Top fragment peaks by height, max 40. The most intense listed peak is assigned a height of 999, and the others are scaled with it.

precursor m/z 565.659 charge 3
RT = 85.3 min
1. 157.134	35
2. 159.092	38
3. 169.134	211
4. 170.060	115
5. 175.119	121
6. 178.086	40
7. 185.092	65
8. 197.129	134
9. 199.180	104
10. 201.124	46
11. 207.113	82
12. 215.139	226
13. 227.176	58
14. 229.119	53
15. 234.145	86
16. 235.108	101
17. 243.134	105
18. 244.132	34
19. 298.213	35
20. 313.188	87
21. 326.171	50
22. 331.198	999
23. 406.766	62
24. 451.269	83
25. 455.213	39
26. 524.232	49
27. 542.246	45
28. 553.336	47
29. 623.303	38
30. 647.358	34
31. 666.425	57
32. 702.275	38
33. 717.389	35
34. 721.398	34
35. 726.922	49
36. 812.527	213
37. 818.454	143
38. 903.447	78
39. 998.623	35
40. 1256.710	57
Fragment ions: 812.527: y7; 406.766: y7++; 998.623: y9 +SV; 1256.710: y11 +EE; 726.922: y13++ +PV; 243.134: b2 +IE; 215.139: a2
Likeliest peptide: IEPVEESVPLKDVIK 90%
Theoretical neutral mass: 1693.9502 Da
Matched intensity: 19%
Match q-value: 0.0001
Observed mass: 1693.955 Da

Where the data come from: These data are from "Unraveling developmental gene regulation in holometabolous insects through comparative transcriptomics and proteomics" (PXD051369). Material from Bombyx mori was analysed. Enzyme used for proteolysis: trypsin. Acquired on Orbitrap Exploris 480 with HCD.